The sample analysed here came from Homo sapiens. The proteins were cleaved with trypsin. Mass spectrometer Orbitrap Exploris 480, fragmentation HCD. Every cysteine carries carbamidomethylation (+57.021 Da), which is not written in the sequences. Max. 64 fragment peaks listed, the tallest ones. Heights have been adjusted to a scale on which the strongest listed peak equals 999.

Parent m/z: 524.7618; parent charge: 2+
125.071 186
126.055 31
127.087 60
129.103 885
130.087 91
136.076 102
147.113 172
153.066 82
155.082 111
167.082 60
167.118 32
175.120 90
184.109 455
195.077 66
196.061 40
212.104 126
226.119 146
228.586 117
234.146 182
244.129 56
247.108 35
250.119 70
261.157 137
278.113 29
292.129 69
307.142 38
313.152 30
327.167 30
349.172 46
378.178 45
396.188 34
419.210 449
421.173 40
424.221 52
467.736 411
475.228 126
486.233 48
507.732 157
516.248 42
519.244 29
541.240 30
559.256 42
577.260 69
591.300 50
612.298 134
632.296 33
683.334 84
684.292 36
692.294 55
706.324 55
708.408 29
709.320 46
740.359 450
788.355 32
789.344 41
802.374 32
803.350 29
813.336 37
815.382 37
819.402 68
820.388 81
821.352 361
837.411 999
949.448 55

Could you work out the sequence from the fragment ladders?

The precursor ion at m/z 524.7618 carries charge 2+, so its neutral mass is 1047.509 Da.

y fragments, read from the C-terminus, starting with one water and one proton (19.018):
y1 147.113: +128.095 = K
y2 234.146: +87.033 = S
y3 349.172: +115.026 = D
y5 591.300: +242.128 = a gap that fits E + L/I, or K + N (order open)
y6 706.324: +115.024 = D
y7 821.352: +115.028 = D
y8 949.448: +128.096 = K
From the final y ion to the full peptide (MH+): 99.07 = V

Sequence with mass gaps: VKDD<242.128>DSK.

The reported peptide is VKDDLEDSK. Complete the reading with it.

- LE: calculated 242.127, observed 242.128
Whole peptide: calculated 1047.508 Da, measured 1047.509.

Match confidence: 0.99
Explained peaks:
- y1, 147.113
- y2, 234.146
- y3, 349.172
- y5, 591.300
- y6, 706.324
- y7, 821.352
- y8, 949.448
- y8²⁺, 475.228
- b7, 815.382
- y1-H2O, 129.103
- y1-NH3, 130.087
- y7-H2O, 803.350
- prec-NH3²⁺, 516.248